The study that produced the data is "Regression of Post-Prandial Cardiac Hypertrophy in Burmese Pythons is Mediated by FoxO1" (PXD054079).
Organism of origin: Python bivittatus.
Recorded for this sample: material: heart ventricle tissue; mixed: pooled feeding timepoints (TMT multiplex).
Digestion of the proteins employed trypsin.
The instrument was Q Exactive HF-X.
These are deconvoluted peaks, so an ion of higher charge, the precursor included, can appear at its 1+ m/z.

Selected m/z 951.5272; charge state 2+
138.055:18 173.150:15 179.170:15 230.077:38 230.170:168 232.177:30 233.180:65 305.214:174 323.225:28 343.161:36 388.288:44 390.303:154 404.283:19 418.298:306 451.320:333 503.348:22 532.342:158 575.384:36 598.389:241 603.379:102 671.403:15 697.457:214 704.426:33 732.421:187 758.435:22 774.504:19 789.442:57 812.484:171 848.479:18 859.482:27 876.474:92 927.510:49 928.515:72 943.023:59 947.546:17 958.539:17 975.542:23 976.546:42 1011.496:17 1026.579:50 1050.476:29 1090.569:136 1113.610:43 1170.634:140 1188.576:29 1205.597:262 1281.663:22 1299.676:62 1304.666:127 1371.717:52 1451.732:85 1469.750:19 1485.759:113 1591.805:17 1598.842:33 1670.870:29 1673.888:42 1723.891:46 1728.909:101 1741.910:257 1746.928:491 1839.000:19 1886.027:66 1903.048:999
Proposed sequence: [TMTpro]-INAEGSVDDVFK[TMTpro] [firm, 99%]
PTMs: a TMTpro tag on the N-terminus and a TMTpro tag on K12 | Precursor mass error: +0.4 ppm | Bond coverage: 11 of 11 | Protein: Adenylate kinase isoenzyme 1 (AK1, A0A9F2R323) | Protein positions: 535-546 | Protein's organism: Python bivittatus | Stretches of unproven order: none
Fragment assignments: {"y(1) +K[TMTpro]": 451.32, "y(2) +F": 598.39, "y(3) +V": 697.46, "y(4) +D": 812.48, "y(5) +D": 927.51, "y(6) +V": 1026.58, "y(7) +S": 1113.61, "y(8) +G": 1170.63, "y(9) +E": 1299.68, "b(1) +[TMTpro]-I": 418.30, "b(2) +N": 532.34, "b(3) +A": 603.38, "b(4) +E": 732.42, "b(5) +G": 789.44, "b(6) +S": 876.47, "b(7) +V": 975.54, "b(8) +D": 1090.57, "b(9) +D": 1205.60, "b(10) +V": 1304.67, "b(11) +F": 1451.73, "y(9)-H2O": 1281.66, "b(9)-NH3": 1188.58, "a(1)": 390.30, "a(3)": 575.38, "a(4)": 704.43, "a(6)": 848.48, "a(7)": 947.55, "tag ion": 305.21}